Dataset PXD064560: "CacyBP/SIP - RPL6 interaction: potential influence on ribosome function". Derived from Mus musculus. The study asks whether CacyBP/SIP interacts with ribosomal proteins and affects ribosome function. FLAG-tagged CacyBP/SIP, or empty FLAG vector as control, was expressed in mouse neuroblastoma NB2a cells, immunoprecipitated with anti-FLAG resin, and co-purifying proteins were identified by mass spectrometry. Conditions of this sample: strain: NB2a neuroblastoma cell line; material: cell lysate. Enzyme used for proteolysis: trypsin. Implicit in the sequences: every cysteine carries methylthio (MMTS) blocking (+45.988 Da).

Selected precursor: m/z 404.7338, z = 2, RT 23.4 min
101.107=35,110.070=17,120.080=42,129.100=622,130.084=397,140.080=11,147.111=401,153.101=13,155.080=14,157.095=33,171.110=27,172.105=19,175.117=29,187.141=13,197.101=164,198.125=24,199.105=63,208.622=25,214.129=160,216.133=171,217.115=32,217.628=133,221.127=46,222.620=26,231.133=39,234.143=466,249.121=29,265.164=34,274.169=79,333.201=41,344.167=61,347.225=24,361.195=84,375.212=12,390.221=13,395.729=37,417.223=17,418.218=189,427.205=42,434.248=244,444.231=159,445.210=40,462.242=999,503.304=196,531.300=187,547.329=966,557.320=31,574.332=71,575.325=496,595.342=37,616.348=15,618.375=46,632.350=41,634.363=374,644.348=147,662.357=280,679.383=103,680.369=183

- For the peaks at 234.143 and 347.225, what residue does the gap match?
  Between the peaks lies a gap of 113.082, matching leucine or isoleucine (L/I), for which the residue mass is 113.084.

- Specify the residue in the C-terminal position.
  K, that is, lysine.

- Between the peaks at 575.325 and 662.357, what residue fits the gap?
  Spacing 87.032 -> serine (S), residue mass 87.032.

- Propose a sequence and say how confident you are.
  GRFTISK (prob. 98%)

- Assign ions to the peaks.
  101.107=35 [immonium K],110.070=17 [n/a],120.080=42 [immonium F],129.100=622 [y1-H2O],130.084=397 [y1-NH3],140.080=11 [n/a],147.111=401 [y1],153.101=13 [n/a],155.080=14 [n/a],157.095=33 [n/a],171.110=27 [n/a],172.105=19 [n/a],175.117=29 [n/a],187.141=13 [n/a],197.101=164 [b2-NH3],198.125=24 [n/a],199.105=63 [n/a],208.622=25 [n/a],214.129=160 [b2],216.133=171 [y2-H2O],217.115=32 [y2-NH3],217.628=133 [n/a],221.127=46 [internal FT-CO],222.620=26 [b4-H2O++],231.133=39 [n/a],234.143=466 [y2],249.121=29 [internal FT],265.164=34 [n/a],274.169=79 [n/a],333.201=41 [a3],344.167=61 [b3-NH3],347.225=24 [y3],361.195=84 [b3],375.212=12 [n/a],390.221=13 [n/a],395.729=37 [precursor-H2O++],417.223=17 [n/a],418.218=189 [n/a],427.205=42 [n/a],434.248=244 [a4],444.231=159 [b4-H2O],445.210=40 [n/a],462.242=999 [b4],503.304=196 [n/a],531.300=187 [n/a],547.329=966 [a5],557.320=31 [b5-H2O],574.332=71 [n/a],575.325=496 [b5],595.342=37 [y5],616.348=15 [n/a],618.375=46 [n/a],632.350=41 [n/a],634.363=374 [a6],644.348=147 [b6-H2O],662.357=280 [b6],679.383=103 [n/a],680.369=183 [n/a]

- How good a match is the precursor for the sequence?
  Calc. m/z 404.7374, error -8.9 ppm.

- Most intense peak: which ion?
  m/z 462.242 corresponds to b4, i.e. the first 4 residues (GRFT), charge 1+.

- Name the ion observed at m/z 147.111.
  m/z 147.111 = y1; the last residue (K), charge 1+.

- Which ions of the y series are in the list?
  y1, y2, y3 and y5.